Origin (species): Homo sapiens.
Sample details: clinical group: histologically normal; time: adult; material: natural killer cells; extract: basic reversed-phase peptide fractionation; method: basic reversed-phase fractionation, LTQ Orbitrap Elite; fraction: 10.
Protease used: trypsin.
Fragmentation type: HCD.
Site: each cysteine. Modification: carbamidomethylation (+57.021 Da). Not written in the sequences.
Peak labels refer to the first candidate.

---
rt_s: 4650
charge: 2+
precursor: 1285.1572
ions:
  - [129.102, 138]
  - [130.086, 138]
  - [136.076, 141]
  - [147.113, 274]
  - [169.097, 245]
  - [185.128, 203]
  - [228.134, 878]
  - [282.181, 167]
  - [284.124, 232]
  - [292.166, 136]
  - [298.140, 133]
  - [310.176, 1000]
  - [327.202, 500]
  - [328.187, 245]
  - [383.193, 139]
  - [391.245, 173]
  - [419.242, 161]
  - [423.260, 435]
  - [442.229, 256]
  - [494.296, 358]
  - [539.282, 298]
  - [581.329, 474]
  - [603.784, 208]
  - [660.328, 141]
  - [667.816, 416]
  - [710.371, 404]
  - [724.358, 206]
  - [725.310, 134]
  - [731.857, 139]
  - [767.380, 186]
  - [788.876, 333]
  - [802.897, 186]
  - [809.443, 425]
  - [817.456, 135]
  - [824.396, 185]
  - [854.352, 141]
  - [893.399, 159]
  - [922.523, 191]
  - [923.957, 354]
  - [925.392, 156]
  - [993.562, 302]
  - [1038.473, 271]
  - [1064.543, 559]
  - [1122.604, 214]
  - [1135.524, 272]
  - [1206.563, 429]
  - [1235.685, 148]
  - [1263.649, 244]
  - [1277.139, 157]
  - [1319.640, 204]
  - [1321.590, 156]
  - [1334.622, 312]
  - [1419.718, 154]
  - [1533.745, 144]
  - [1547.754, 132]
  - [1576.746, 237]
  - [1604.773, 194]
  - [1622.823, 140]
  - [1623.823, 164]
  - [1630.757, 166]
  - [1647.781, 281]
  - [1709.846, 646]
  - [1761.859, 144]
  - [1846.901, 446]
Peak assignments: y1 +K = 147.113, y2 +Y = 310.176, y3 +L = 423.260, y4 +A = 494.296, y5 +S = 581.329, y6 +E = 710.371, y7 +V = 809.443, y8 +I = 922.523, y9 +A = 993.562, y10 +E = 1122.604, y11 +L = 1235.685, y14 +EEE = 1622.823, y15 +S = 1709.846, y16 +H = 1846.901, y16++ = 923.957, y19++ +PAL = 1064.543, b2 +[+43.0058]-AL = 228.134, b3 +V = 327.202, b4 +D = 442.229, b5 +P = 539.282, b12 = 1334.622, b12++ = 667.816, b13++ +L = 724.358, b14 +E = 1576.746, b14++ = 788.876, b15 +A = 1647.781, b15++ = 824.396, y1-H2O = 129.102, y1-NH3 = 130.086, y2-H2O = 292.166, internal PA = 169.097, internal AL = 185.128, internal PAL = 282.181, internal DPA = 284.124, internal LVD = 328.187, internal VDPA = 383.193, internal PALH = 419.242, immonium Y = 136.076, y14 13C = 1623.823
Putative peptide: [+43.0058]-ALVDPALHSEEELEAIVESALYK [near certain, 99%]
Modifications: carbamylation on the N-terminus; Source protein: Ras and Rab interactor 3 (RIN3, Q8TB24); Protein's organism: Homo sapiens; Measured neutral mass: 2568.300 Da